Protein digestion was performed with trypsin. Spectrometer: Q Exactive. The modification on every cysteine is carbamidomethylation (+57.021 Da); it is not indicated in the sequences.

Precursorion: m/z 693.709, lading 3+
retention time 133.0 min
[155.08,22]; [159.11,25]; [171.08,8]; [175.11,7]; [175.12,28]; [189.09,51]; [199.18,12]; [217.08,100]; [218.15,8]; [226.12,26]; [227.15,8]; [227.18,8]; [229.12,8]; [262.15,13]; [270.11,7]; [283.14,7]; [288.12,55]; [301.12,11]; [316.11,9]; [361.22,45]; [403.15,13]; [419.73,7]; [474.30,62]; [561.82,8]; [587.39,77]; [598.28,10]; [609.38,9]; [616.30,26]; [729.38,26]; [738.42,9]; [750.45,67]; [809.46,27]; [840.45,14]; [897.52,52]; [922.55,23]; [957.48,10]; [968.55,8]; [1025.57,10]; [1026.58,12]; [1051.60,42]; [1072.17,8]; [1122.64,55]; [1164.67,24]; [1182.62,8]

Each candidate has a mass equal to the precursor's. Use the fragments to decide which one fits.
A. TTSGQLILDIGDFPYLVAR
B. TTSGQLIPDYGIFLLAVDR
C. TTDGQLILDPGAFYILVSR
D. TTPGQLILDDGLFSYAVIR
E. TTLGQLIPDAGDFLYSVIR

Option C, TTDGQLILDPGAFYILVSR.

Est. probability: 0.99
Fragment annotation: internal PG at 155.08, a2 at 175.11, y1 at 175.12, internal LI-CO at 199.18, internal PGA at 226.12, internal LI at 227.18, internal LD at 229.12, y2 at 262.15, internal DPG at 270.11, internal DGQ at 301.12, y3 at 361.22, y4 at 474.30, y10 2+ at 561.82, y5 at 587.39, b6-H2O at 598.28, b6 at 616.30, b7 at 729.38, y6 at 750.45, y7 at 897.52, b9 at 957.48, y8 at 968.55, y9 at 1025.57, y10 at 1122.64, b12 at 1182.62
Another precursor seems to contribute: SEALSDEALLELAEHIALR/3 at m/z 694.04, with b2 at 217.08, b3 at 288.12, y5 at 609.38, y6 at 738.42, y7 at 809.46, y8 at 922.55, y9 at 1051.60, y10 at 1164.67